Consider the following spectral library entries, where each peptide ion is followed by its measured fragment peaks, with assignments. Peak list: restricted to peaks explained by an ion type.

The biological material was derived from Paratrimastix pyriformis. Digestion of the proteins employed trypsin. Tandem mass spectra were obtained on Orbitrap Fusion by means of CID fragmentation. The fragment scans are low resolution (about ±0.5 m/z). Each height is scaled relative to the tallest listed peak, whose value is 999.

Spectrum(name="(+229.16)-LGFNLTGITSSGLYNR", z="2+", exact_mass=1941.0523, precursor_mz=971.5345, mz=[343.3,400.3,519.5,547.3,661.3,662.3,709.3,746.4,774.5,796.4,875.5,897.4,932.6,962.9,1045.7,1067.6,1146.7,1168.7,1281.8,1377.9,1395.9,1490.9,1542.9,1600.0,1768.1], intensity=[192,248,104,215,490,104,159,173,374,229,283,402,341,999,413,470,140,679,277,123,485,178,106,726,130], ann=["b1","b2","a3","b3 or y4-H2O","b4","b4 iso1","y6","a5","b5","y7","b6","y8","b7","precursor-H2O(2+)","b8","y10","b9","y11","y12","b12","y13","b13","y14","y15","b15"])
Chance of being right: 99%

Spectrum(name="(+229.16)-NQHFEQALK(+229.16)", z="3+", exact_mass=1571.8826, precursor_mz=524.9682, mz=[305.2,376.3,377.2,378.7,443.3,472.3,482.8,489.4,490.4,507.4,519.2,542.8,560.4,561.4,599.4,609.4,688.4,689.5,756.4,817.6,885.4,964.6], intensity=[227,486,56,288,637,113,54,579,60,999,524,900,405,80,168,414,299,53,86,217,69,32], ann=["b3(2+)","y1","y1 iso1","b4(2+)","b5(2+)","b2","y6(2+)","y2","y2 iso1","b6(2+)","precursor-H2O(3+)","b7(2+)","y3","y3 iso1","b8(2+)","b3","y4","y4 iso1","b4","y5","b5","y6"])
Chance of being right: 99%